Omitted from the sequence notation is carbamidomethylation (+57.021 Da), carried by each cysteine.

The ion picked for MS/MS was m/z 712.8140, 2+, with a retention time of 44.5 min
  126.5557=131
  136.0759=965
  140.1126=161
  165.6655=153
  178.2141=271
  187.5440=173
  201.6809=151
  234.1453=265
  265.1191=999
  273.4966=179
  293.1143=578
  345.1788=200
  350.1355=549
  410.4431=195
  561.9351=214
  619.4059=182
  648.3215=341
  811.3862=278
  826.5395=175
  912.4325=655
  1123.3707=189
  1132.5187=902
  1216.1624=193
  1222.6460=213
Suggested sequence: YEGYTYGDIESK (confidence 99%)
Precursor mass error: -0.6 ppm
Matched intensity: 69%
Bond coverage: 6 of 11
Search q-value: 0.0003
Organism: Plasmodium berghei
Precursor neutral mass: 1423.613 Da
Explained peaks:
ion	m/z
immonium Y	136.0759
y2	234.1453
a2	265.1191
b2	293.1143
y3-H2O	345.1788
b3	350.1355
y6	648.3215
y7	811.3862
y8	912.4325
y10	1132.5187

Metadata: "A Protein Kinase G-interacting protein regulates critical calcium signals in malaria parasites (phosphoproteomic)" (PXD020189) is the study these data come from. The material is from Plasmodium berghei ANKA. The study examines how the cGMP-dependent protein kinase PKG controls calcium signals in malaria parasites through its partner protein ICM1. Phosphoproteomic analysis in Plasmodium berghei gametocytes maps a densely phosphorylated ICM1 region whose phosphorylation depends on PKG activity. The sample: strain: ANKA. Protein digestion was performed with trypsin. The instrument used was Orbitrap Fusion Lumos.